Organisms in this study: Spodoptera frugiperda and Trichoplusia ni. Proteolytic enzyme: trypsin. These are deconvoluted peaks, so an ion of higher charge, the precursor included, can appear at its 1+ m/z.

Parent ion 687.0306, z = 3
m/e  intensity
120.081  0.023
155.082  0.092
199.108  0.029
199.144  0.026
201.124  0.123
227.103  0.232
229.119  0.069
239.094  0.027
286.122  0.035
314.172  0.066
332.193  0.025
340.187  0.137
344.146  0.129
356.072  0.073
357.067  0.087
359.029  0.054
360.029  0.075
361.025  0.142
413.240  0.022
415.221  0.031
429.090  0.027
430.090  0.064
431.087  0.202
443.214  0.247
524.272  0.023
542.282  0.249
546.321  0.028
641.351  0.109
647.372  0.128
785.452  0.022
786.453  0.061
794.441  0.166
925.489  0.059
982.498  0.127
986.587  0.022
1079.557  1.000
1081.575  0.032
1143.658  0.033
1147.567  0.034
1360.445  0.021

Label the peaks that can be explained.
* 332.193 = y3 +NAK
* 546.321 = y5 +TL
* 647.372 = y6 +T
* 794.441 = y7 +F
* 925.489 = y8 +M
* 982.498 = y9 +G
* 1079.557 = y10 +P
* 229.119 = b2 +VE
* 344.146 = b3 +D
* 443.214 = b4 +V
* 542.282 = b5 +V
* 641.351 = b6 +V
* 524.272 = b5-H2O
* 201.124 = a2
* 415.221 = a4
* 155.082 = internal-PG
* 199.108 = internal-PE-CO
* 199.144 = internal-VV
* 227.103 = internal-PE
* 286.122 = internal-PGM
* 314.172 = internal-DVV
* 340.187 = internal-PEI
* 413.240 = internal-DVVV
* 120.081 = F immonium

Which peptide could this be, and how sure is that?
VEDVVVPEIPGMFTTLNAK (very strong, 99%)

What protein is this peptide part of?
Transmembrane protein 70 homolog, mitochondrial (LOC113492027, A0A7E5V9Y6, Trichoplusia ni), residues 156 to 174.

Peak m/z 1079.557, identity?
That peak, m/z 1079.557, is y10: the last 10 residues (PGMFTTLNAK), charge 1+.

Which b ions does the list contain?
b2, b3, b4, b5 and b6.

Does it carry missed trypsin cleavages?
No missed cleavages.